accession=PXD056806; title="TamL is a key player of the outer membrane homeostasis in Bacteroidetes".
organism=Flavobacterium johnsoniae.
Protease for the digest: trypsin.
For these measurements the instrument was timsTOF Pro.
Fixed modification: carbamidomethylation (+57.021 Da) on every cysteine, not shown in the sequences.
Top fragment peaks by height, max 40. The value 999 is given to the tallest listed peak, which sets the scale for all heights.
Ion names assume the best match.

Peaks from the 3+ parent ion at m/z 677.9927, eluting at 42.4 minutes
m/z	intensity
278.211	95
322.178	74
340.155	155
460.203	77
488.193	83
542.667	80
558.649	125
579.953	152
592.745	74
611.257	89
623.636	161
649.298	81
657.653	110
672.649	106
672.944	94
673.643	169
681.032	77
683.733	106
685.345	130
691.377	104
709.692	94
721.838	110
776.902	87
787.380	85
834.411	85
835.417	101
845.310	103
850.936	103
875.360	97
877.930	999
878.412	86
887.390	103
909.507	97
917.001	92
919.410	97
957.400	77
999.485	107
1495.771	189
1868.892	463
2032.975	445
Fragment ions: {"1495.771": "y(13)", "776.902": "y(14)^2", "834.411": "y(15)^2", "877.930": "y(16)^2", "1868.892": "y(17)", "623.636": "y(17)^3", "721.838": "b(13)^2"}
Candidate sequences:
* YNSN(+0.98)GDLVETGKYSQDLK (0.55)
Neutral mass: 2030.956 Da